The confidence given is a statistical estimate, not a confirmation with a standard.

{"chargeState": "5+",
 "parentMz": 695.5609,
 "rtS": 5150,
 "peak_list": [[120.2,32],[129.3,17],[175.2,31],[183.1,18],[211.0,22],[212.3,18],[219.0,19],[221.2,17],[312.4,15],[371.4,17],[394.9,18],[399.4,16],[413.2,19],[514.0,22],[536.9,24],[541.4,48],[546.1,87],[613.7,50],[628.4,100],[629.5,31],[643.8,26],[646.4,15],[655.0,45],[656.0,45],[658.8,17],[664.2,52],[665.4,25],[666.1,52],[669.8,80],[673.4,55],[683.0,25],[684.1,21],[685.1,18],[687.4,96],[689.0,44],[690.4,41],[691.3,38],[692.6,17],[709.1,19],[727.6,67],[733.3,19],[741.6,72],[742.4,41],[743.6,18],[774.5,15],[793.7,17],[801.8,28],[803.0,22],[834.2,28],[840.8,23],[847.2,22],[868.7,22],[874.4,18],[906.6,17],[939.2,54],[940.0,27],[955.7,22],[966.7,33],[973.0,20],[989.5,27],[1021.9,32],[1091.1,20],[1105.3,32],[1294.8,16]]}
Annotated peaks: y1 +R = 175.2; y5 = 628.4; y6 +L = 741.6; y6++ = 371.4; y8 +TI = 955.7; y14+++ = 546.1; y18+++ = 727.6; y23+++ = 939.2; b3 +LPT = 312.4; b11 = 1294.8; b22+++ = 874.4; a2 = 183.1; y3 or b4 = 413.2; b7 or b13++ = 774.5; immonium F = 120.2; y5 isotope = 629.5; y6 isotope = 742.4
Suggested sequence: LPTTFVDYEIDPREYHLSTIQTILNTHTR [very strong]
Formula: C156H241N41O49 | Calculated mass: 3472.7627 Da | Error: +1.6 ppm | Bonds covered: 9 of 28 | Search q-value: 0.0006 | Stretches of unproven order: L1-T3, T4-V6, D7-D11, P12-Y15, H16-Q21, N25-T28

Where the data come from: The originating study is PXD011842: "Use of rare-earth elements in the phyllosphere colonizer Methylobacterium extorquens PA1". The sample analysed here came from Methylorubrum extorquens PA1. Sample details: strain: PA1; material: bacterial cells; setting: in planta (Arabidopsis thaliana phyllosphere). Peptides were generated by digestion with trypsin. Run on Orbitrap Fusion, fragmented with HCD. MS2 resolution: low (0.5 m/z tolerance).